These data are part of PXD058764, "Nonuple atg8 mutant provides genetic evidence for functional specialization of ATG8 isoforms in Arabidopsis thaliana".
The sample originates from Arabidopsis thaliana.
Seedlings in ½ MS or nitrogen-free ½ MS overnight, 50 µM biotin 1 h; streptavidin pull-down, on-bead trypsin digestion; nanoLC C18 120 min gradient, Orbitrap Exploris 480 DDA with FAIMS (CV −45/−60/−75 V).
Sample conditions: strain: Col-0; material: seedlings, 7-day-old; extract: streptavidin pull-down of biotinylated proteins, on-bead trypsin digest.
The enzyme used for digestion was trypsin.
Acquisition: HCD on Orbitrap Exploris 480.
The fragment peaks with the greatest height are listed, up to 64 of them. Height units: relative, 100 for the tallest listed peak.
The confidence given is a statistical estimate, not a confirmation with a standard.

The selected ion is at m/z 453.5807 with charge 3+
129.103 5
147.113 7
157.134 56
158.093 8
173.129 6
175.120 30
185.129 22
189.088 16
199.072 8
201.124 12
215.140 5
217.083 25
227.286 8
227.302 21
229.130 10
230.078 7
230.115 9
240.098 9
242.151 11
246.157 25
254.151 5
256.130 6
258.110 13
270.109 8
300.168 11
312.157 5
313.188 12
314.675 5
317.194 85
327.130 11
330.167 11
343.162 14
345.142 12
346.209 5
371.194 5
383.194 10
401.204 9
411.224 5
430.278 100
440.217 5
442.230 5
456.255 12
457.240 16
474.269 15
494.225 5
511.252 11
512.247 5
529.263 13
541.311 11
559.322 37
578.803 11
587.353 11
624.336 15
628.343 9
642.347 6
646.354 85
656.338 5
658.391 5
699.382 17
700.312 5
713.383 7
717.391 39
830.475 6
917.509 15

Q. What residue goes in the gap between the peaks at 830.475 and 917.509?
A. Observed 87.034, residue mass 87.032, matched to serine (S).

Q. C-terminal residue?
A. R, that is, arginine.

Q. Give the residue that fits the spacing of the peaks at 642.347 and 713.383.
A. The gap equals 71.036 and corresponds to alanine (A), which has a residue mass of 71.037.

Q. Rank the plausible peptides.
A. ALQESLASELAAR
How sure: 99%
Other possibilities: none found

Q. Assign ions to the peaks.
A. y4 (430.278) | y3 (317.194) | y6 (646.354) | a2 (157.134) | y7 (717.391) | y5 (559.322) | y1 (175.120) | int(ES) (217.083) | y2 (246.157) | b2 (185.129) | y7-18 (699.382) | int(ES-28) (189.088) | b6-18 (624.336) | y9 (917.509) | int(QE) (258.110) | b5 (529.263) | int(SL) (201.124) | int(QES) (345.142) | b3 (313.188) | y11-18^2+ (578.803) | b5-18 (511.252) | y3-17 (300.168) | int(ESL) (330.167) | int(LQ) (242.151) | int(QES-18) (327.130) | y5-18 (541.311) | y2-17 (229.130) | int(QE-28) (230.115) | int(ESLA) (401.204) | y6-18 (628.343) | int(QE-18) (240.098) | int(ES-18) (199.072) | y1-17 (158.093) | b7 (713.383) | b6 (642.347) | y8 (830.475) | int(SL-28) (173.129) | b4 (442.230) | y6-18^2+ (314.675) | int(ESL-18) (312.157) | int(LQE) (371.194)

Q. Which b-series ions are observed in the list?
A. b2, b3, b4, b5, b6 and b7.

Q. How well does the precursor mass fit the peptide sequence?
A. Computed m/z 453.5807, giving +0.1 ppm error.

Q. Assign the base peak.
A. The ion y4 accounts for m/z 430.278: the last 4 residues (LAAR), charge 1+.